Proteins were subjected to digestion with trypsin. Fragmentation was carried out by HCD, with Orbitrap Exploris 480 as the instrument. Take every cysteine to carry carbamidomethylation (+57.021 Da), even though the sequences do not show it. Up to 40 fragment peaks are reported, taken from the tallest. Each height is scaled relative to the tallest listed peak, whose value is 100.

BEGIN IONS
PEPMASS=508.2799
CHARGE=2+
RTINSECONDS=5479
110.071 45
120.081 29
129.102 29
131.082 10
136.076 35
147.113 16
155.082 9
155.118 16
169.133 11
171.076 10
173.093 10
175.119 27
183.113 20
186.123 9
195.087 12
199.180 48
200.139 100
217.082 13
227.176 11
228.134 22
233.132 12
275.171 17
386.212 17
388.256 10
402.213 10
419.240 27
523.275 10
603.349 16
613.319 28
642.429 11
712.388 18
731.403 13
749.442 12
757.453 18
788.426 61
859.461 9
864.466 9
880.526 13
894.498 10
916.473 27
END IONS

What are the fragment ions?
147.113,y1+
275.171,y3+
388.256,y4+
603.349,y7+
731.403,y9+
788.426,y10+
228.134,b2+
129.102,y1-H2O+
200.139,a2+

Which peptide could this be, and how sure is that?
NLGGAGGTIGAK 99%